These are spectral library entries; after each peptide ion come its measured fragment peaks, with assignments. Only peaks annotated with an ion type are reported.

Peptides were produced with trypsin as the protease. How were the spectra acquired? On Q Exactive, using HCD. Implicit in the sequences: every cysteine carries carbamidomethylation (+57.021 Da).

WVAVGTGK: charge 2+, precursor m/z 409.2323
* (129.102 569) <y1-H2O>
* (130.086 204) <y1-NH3>
* (143.118 194) <internal VA-CO>
* (147.113 290) <y1>
* (159.077 74) <internal GT>
* (159.092 1000) <Imm-W>
* (171.113 165) <internal VA>
* (204.135 525) <y2>
* (228.135 74) <internal AVG>
* (258.161 827) <a2>
* (286.157 126) <b2>
* (287.171 49) <y3-H2O>
* (305.182 370) <y3>
* (329.182 67) <internal AVGT>
* (344.193 232) <y4-H2O>
* (362.204 697) <y4>
* (400.719 46) <parent-NH3++>
* (443.262 74) <y5-H2O>
* (461.272 364) <y5>
* (514.302 111) <y6-H2O>
* (532.310 863) <y6>
* (613.370 49) <y7-H2O>
* (631.378 361) <y7>
Estimated probability: 99%

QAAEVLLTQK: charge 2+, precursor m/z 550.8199
* (129.103 722) <y1-H2O>
* (130.087 418) <y1-NH3>
* (147.113 512) <y1>
* (172.108 394) <a2>
* (173.093 170) <internal AE-CO>
* (182.093 503) <b2-H2O>
* (183.077 209) <b2-NH3>
* (185.165 184) <internal VL-CO>
* (197.129 185) <internal LT-H2O>
* (199.181 136) <internal LL-CO>
* (200.103 289) <b2>
* (201.087 853) <internal AE>
* (213.160 177) <internal VL>
* (215.139 146) <internal LT>
* (227.175 126) <internal LL>
* (230.114 348) <internal TQ>
* (253.130 172) <b3-H2O>
* (254.113 273) <b3-NH3>
* (257.161 294) <y2-H2O>
* (258.145 564) <y2-NH3>
* (275.172 295) <y2>
* (300.156 243) <internal AEV>
* (376.219 1000) <y3>
* (382.173 333) <b4-H2O>
* (383.155 442) <b4-NH3>
* (413.237 119) <internal AEVL>
* (471.296 163) <y4-H2O>
* (481.240 503) <b5-H2O>
* (482.225 214) <b5-NH3>
* (489.305 541) <y4>
* (541.815 369) <parent-H2O++>
* (594.325 550) <b6-H2O>
* (602.388 822) <y5>
* (701.456 538) <y6>
* (707.411 201) <b7-H2O>
* (812.495 120) <y7-H2O>
* (830.497 197) <y7>
* (901.536 361) <y8>
Estimated probability: 99%

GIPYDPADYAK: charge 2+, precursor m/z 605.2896
* (129.103 531) <y1-H2O>
* (130.087 255) <y1-NH3>
* (136.076 904) <Imm-Y>
* (143.118 489) <a2>
* (147.113 468) <y1>
* (171.113 327) <b2>
* (200.140 186) <y2-H2O>
* (201.123 162) <y2-NH3>
* (218.150 116) <y2>
* (284.125 226) <internal DPA>
* (376.151 458) <internal PYD>
* (381.213 263) <y3>
* (447.188 123) <internal YDPA>
* (518.225 127) <internal PADYA>
* (520.240 116) <y9++>
* (664.330 1000) <y6>
* (779.353 315) <y7>
* (942.419 246) <y8>
* (1039.474 153) <y9>
Estimated probability: 90%

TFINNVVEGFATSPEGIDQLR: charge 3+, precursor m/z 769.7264
* (120.081 1000) <Imm-F>
* (145.097 147) <internal AT-CO>
* (173.092 118) <internal AT>
* (175.119 268) <y1>
* (177.102 172) <internal GF-CO>
* (199.108 138) <internal PE-CO>
* (205.098 58) <internal GF>
* (214.118 61) <internal NV>
* (221.128 515) <a2>
* (227.102 156) <internal PE>
* (229.093 80) <internal NN>
* (229.118 73) <internal VE>
* (249.124 298) <b2>
* (286.141 82) <internal VEG>
* (328.162 145) <internal NNV>
* (397.207 72) <internal PEGI>
* (416.261 311) <y3>
* (464.251 248) <y8++>
* (531.288 144) <y4>
* (573.266 84) <b5-NH3>
* (590.302 58) <b5>
* (672.343 91) <b6-NH3>
* (689.365 77) <b6>
* (701.396 422) <y6>
* (830.434 119) <y7>
* (910.476 70) <y8-NH3>
* (927.489 950) <y8>
* (974.489 146) <b9>
* (1014.513 267) <y9>
* (1115.576 185) <y10>
* (1186.583 68) <y11>
Estimated probability: 99%